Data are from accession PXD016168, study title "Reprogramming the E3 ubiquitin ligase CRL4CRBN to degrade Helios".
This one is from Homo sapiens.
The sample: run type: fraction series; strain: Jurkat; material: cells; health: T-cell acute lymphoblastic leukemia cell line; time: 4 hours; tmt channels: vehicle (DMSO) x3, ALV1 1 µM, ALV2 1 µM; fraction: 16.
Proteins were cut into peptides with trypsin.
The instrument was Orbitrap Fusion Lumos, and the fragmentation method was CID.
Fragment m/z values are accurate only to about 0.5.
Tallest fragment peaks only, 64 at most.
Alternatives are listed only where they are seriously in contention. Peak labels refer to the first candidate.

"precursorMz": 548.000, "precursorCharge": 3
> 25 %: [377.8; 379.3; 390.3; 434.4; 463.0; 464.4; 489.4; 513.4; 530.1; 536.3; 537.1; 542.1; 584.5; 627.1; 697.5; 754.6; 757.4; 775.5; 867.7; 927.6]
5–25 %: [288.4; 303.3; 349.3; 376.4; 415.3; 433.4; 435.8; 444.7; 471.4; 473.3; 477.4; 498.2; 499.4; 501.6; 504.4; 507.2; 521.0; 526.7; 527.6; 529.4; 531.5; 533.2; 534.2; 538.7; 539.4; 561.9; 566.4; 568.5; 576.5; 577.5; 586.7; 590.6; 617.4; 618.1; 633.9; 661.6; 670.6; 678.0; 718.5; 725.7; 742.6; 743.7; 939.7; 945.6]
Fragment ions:
627.1	b(10)++
542.1	prec-H2O+++
754.6	b(5)
390.3	y(3)
530.1	y(10)++
489.4	y(4)
584.5	b(3)
434.4	b(6)++
697.5	b(4)
867.7	b(6)
775.5	y(7)
513.4	b(8)++
463.0	b(7)++
670.6	b(11)++
568.5	b(9)-H2O++
577.5	b(9)++ or y(11)-H2O++
718.5	y(6)
473.3	y(9)++
303.3	y(2)
725.7	b(12)-H2O++
617.4	y(5)
586.7	y(11)++
566.4	b(3)-H2O
471.4	b(2)
661.6	b(11)-H2O++
945.6	y(9)
444.7	y(8)++
Rank 1: [TMT6plex]-IQIIGLGTQVSQR (secure)
Explained intensity: 53%
Bond coverage: 10 of 12
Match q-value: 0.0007
Taxon: Homo sapiens
Measured neutral mass: 1640.978 Da
Order not shown by the fragments: I1-Q2, Q12-R13